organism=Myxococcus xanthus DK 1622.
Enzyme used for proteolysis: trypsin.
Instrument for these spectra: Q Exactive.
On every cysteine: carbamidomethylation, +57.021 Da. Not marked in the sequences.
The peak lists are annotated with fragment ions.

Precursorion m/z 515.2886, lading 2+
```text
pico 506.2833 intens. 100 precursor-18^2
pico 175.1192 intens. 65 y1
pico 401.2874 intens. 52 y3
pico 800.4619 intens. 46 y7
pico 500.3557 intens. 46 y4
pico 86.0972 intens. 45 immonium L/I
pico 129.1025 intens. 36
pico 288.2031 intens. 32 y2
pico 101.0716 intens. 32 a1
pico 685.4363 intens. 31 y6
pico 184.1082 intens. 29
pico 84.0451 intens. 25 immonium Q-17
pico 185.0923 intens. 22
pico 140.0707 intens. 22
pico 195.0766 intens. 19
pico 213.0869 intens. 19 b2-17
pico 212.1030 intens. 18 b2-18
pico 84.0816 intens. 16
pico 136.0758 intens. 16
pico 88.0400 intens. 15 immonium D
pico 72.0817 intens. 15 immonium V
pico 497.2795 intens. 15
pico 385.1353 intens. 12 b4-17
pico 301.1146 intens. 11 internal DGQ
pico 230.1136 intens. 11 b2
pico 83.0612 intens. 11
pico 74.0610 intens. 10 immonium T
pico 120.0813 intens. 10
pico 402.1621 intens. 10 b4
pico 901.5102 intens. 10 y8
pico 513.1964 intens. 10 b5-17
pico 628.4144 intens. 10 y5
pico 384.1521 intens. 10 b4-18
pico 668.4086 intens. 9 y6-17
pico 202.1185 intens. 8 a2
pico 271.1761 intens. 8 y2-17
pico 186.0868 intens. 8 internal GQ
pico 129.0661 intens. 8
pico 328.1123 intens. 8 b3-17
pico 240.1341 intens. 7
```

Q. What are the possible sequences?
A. QTDGQVLLR (prob. 99%)

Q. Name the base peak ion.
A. At m/z 506.2833 the ion is precursor-18^2, which denotes the whole peptide after loss of water.

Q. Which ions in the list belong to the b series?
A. b2 and b4.

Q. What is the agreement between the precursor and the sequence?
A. We calculate m/z 515.2880, so the error is +1.2 ppm.

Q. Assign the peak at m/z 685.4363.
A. The m/z 685.4363 peak is y6, meaning the last 6 residues (GQVLLR), charge 1+.